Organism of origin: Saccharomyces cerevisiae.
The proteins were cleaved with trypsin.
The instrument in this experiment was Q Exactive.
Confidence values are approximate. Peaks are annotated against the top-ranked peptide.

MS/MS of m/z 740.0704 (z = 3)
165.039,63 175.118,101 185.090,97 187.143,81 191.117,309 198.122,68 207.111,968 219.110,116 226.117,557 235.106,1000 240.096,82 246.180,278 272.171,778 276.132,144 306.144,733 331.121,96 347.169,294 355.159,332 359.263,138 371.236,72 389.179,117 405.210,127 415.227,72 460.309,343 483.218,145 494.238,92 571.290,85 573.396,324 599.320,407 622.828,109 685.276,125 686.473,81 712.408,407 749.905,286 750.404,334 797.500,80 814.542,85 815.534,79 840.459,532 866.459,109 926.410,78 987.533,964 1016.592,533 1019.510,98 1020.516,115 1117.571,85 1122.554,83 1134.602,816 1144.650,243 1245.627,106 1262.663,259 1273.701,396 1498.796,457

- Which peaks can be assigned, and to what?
  y2 246.180; y3 359.263; y4 460.309; y5 573.396; y6 686.473; y7 814.542; y9 1016.592; y10 1144.650; y11 1273.701; y13 1498.796; y13++ 749.905; b2 235.106; b3 306.144; b4 405.210; y7-NH3 797.500; a2 207.111; int PQ-CO 198.122; int PQ 226.117; int QSD 331.121; int PQE 355.159; int PQEQ 483.218; int PQEQSD 685.276; y13++ isotope 750.404

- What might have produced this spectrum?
  AYAVTTLPQEQSDQILTLVK
Posterior probability: 99%

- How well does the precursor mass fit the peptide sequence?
  A theoretical m/z of 740.0704 puts the error at 0.0 ppm.

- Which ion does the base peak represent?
  m/z 235.106 is assigned as b2, that is, the first 2 residues (AY), charge 1+.